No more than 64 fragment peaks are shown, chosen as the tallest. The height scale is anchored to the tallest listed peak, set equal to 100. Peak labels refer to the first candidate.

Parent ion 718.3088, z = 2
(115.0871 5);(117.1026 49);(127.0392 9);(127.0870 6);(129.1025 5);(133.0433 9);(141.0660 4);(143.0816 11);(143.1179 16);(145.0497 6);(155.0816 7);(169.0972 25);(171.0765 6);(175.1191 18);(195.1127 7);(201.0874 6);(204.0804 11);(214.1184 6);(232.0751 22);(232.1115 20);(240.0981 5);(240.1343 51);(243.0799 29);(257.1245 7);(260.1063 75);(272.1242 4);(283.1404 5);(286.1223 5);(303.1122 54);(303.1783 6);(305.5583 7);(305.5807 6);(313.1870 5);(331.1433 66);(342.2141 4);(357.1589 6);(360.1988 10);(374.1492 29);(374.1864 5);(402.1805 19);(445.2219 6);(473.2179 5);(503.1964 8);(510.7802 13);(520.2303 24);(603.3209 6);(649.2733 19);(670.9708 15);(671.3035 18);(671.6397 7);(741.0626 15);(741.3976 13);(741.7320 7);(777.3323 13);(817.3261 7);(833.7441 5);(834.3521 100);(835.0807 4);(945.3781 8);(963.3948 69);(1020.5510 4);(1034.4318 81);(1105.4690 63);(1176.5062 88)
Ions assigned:
- 175.1191: y1
- 303.1783: y3
- 360.1988: y4
- 520.2303: y5
- 649.2733: y6
- 777.3323: y7
- 834.3521: y8
- 963.3948: y9
- 1034.4318: y10
- 1105.4690: y11
- 1176.5062: y12
- 260.1063: b2
- 331.1433: b3
- 402.1805: b4
- 473.2179: b5
- 817.3261: y8-NH3
- 945.3781: y9-H2O
- 232.1115: a2
- 374.1864: a4
- 445.2219: a5
- 115.0871: internal AA-CO
- 143.0816: internal AA
- 201.0874: internal AE
- 204.0804: internal C[Carbamidomethyl]A-CO
- 214.1184: internal AAA
- 232.0751: internal C[Carbamidomethyl]A
- 272.1242: internal AAE
- 303.1122: internal C[Carbamidomethyl]AA
- 374.1492: internal C[Carbamidomethyl]AAA
- 133.0433: Imm-C(cam)
Proposed sequence: VC[Carbamidomethyl]AAAEGQEC[Carbamidomethyl]GGAR
Estimated confidence: 99%
Modifications: carbamidomethylation on C2 and carbamidomethylation on C10
Monoisotopic mass: 1434.5980 Da
Precursor mass error: +3.5 ppm
Intensity explained: 69%
Bonds covered: 11 of 13
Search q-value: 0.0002
Source protein: Serine protease HTRA4 (Htra4, A2RT60)
Position in protein: 70-83
Measured neutral mass: 1434.603 Da
Residues whose order the peaks leave open: V1-C2, G12-A13

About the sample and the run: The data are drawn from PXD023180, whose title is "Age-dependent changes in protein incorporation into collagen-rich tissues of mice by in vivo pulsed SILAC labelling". The sample was taken from Mus musculus. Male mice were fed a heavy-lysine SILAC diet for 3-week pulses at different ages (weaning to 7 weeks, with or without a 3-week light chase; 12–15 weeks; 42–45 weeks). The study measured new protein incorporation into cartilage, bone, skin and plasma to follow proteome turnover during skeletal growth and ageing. Experimental condition: treatment: pulsed SILAC heavy lysine diet. Digestion protease: trypsin. Precursor fragmentation: HCD.